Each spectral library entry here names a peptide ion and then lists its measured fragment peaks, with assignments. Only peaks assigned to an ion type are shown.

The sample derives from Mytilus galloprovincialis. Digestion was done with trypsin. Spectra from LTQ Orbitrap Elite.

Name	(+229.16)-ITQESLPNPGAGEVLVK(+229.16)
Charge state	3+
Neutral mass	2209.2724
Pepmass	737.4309
Product m/z	I	Ion
226.12	22	int PGA
230.17	97	intact tag
283.14	10	int PGAG
315.26	16	a1
343.26	14	b1
366.18	10	int PNPG
376.28	92	y1
412.18	20	int PGAGE
444.30	16	b2
475.34	55	y2
572.36	26	b3
588.43	57	y3
673.41	11	a4
687.50	32	y4
701.40	72	b4
770.42	20	b5-H2O
788.44	100	b5
883.51	18	b6-H2O
901.52	60	b6
1112.61	41	b8
END
Chance of being right: 99%

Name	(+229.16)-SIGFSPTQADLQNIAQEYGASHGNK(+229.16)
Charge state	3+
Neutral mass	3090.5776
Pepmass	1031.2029
Product m/z	I	Ion
101.07	11	Imm-Q
110.07	5	Imm-H
171.11	6	int IG
181.10	5	int PT-H2O
199.11	4	int PT
200.10	5	int QA
225.10	5	int SH
230.17	31	intact tag
243.11	6	int QN
309.16	7	int PTQ-H2O
315.13	5	int QAD
317.20	11	b1
327.17	9	int PTQ
356.19	3	int LQN
376.28	11	y1
402.29	5	a2
430.29	11	b2
487.31	22	b3
490.32	8	y2
513.23	19	int PTQAD
547.34	40	y3
606.38	17	a4
634.38	41	b4
684.40	24	y4
693.41	8	a5
703.40	12	b5-H2O
721.41	100	b5
771.43	16	y5
842.47	7	y6
891.51	6	a7
899.49	18	y7
901.50	12	b7-H2O
919.51	23	b7
1019.57	4	a8
1047.57	7	b8
1062.55	13	y8
1118.60	10	b9
1216.61	3	b10-NH3
1233.63	53	b10
1302.62	5	y10-NH3
1346.70	5	b11
1373.65	4	y11-NH3
1390.69	11	y11
1474.77	4	b12
1588.81	4	b13
END
Chance of being right: 99%

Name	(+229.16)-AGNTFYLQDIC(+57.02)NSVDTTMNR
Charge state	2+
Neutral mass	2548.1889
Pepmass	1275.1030
Product m/z	I	Ion
112.09	6	Imm-R-NH3
120.08	5	Imm-F
133.04	7	Imm-C(cam)
136.08	9	Imm-Y
175.12	32	y1
185.09	6	int TT-H2O
203.10	6	int TT
230.17	79	intact tag
242.15	5	int LQ
244.09	8	int QD
246.09	6	int MN
272.14	23	y2-NH3
273.21	25	a1
275.08	9	int C(+57.02)N
289.16	5	y2
301.21	34	b1
357.18	16	int LQD
358.23	16	b2
362.11	11	int C(+57.02)NS
444.28	17	a3
472.27	43	b3
545.32	36	a4
555.31	11	b4-H2O
573.32	50	b4
605.28	6	y5-NH3
622.30	100	y5
692.39	47	a5
720.30	9	y6-NH3
720.39	57	b5
737.33	13	y6
855.46	27	a6
883.45	57	b6
923.43	11	y8
996.54	20	b7
1124.59	6	b8
1197.49	8	y10
1239.62	32	b9
1310.58	47	y11
1425.60	8	y12
1829.80	6	y15
END
Chance of being right: 99%